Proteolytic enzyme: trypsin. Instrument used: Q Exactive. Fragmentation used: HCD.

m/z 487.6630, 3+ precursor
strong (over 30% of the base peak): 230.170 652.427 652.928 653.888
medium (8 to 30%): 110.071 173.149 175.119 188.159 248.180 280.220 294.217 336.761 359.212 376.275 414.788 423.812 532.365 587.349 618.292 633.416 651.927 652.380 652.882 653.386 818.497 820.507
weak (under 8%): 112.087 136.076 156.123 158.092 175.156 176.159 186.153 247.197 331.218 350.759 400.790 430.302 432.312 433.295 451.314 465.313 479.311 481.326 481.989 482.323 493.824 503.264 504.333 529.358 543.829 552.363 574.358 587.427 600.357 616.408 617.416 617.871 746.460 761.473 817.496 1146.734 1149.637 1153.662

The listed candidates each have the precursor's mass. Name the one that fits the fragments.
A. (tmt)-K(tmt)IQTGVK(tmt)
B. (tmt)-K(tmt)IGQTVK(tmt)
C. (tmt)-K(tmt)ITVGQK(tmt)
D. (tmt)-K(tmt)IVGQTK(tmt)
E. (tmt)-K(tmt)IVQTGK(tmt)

Answer: A
Matching b and y ions: 10 for A, 6 for B, 6 for C, 5 for D and 6 for E.

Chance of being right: 0.99
Labelled peaks:
| m/z | ion |
|---|---|
| 230.170 | whole tag |
| 376.275 | y1 |
| 294.217 | b1++ |
| 414.788 | b3++ |
| 532.365 | y3 |
| 633.416 | y4 |
| 350.759 | b2++ |
| 493.824 | b5++ |
| 465.313 | b4++ |
| 587.427 | b1 |
| 761.473 | y5 |
| 482.323 | prec-NH3+++ isotope |
| 481.989 | prec-NH3+++ |